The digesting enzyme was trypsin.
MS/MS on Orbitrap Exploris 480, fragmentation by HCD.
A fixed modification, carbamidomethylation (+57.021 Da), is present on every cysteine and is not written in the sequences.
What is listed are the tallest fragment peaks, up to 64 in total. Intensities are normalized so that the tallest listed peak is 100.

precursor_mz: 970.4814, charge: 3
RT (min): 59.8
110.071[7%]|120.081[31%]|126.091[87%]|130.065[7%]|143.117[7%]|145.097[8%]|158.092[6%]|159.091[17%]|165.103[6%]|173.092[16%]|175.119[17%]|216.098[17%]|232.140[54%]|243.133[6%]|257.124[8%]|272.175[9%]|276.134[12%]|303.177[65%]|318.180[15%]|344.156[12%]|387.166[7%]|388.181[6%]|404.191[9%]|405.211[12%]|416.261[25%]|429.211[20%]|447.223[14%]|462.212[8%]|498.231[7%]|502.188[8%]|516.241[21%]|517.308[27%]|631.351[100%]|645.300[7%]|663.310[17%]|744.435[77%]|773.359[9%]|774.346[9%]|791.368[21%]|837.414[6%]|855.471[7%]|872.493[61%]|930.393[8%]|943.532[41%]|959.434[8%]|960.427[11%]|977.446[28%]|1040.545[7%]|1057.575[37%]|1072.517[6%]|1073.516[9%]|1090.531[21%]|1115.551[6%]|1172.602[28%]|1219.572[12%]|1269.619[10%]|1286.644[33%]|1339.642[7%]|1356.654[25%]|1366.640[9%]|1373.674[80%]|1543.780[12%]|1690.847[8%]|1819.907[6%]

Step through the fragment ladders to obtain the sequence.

With a charge of 3+, the precursor at m/z 970.4814 amounts to 2908.422 Da as a neutral molecule.

Reading the y ions from the C-terminus, with water plus a proton (19.018) as the start:
y1 175.119: +156.101 = R
y2 232.140: +57.021 = G
y3 303.177: +71.037 = A
y4 416.261: +113.084 = L/I
y5 517.308: +101.047 = T
y6 631.351: +114.043 = N
y7 744.435: +113.084 = L/I
y8 872.493: +128.058 = Q
y9 943.532: +71.039 = A
y10 1057.575: +114.043 = N
y11 1172.602: +115.027 = D
y12 1286.644: +114.042 = N
y13 1373.674: +87.030 = S
y? 1543.780: +170.106 = tentatively A + V, or G + L/I, order unknown
y? 1690.847: +147.067 = F
MH+ exceeds the last y ion by 1218.58, corresponding to residues not identified by this step

b ions: N-terminus first, starting mass one proton (1.007):
b2 173.092: +172.085 = tentatively A + T, order unknown
b4 388.181: +215.089 = tentatively N + T, or Q + S, order unknown
b5 516.241: +128.060 = Q
b6 663.310: +147.069 = F
b7 791.368: +128.058 = Q
b8 977.446: +186.078 = W
b9 1090.531: +113.085 = L/I
b10 1219.572: +129.041 = E
b11 1366.640: +147.068 = F

These singly charged ions give only part of the sequence: (172.085 Da)(215.089 Da)QFQWLEF(170.106 Da)SNDNAQLNTLAGR. Read L as L or I.

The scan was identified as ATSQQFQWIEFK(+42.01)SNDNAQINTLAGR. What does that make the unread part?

172.085 Da is AT, whose residues add up to 172.085.
215.089 Da is SQ, whose residues add up to 215.091.
170.106 Da is K(+42.01), whose residues add up to 170.106.
Whole peptide: calculated 2908.410 Da, measured 2908.422.

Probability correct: 90%
Identified fragments: 175.119 y1+, 232.140 y2+, 303.177 y3+, 416.261 y4+, 517.308 y5+, 631.351 y6+, 744.435 y7+, 872.493 y8+, 943.532 y9+, 1057.575 y10+, 1172.602 y11+, 1286.644 y12+, 1373.674 y13+, 1543.780 y14+, 1690.847 y15+, 173.092 b2+, 388.181 b4+, 516.241 b5+, 663.310 b6+, 791.368 b7+, 977.446 b8+, 1090.531 b9+, 1219.572 b10+, 1366.640 b11+, 1339.642 b23++, 158.092 y1-NH3+, 855.471 y8-NH3+, 1040.545 y10-NH3+, 1269.619 y12-NH3+, 1356.654 y13-NH3+, 837.414 y15-NH3++, 1115.551 y19-NH3++, 498.231 b5-H2O+, 645.300 b6-H2O+, 773.359 b7-H2O+, 774.346 b7-NH3+, 959.434 b8-H2O+, 960.427 b8-NH3+, 1072.517 b9-H2O+, 145.097 a2+, 216.098 internal-SQ, 243.133 internal-IE, 257.124 internal-QQ, 276.134 internal-QF, 318.180 internal-FK(+42.01), 344.156 internal-SQQ, 404.191 internal-QQF, 405.211 internal-FK(+42.01)S, 429.211 internal-WIE, 447.223 internal-EFK(+42.01), 462.212 internal-FQW, 120.081 imm. F, 126.091 imm. K(ac)-NH3, 143.117 imm. K(ac), 159.091 imm. W, 1073.516 b9-H2O+ isotope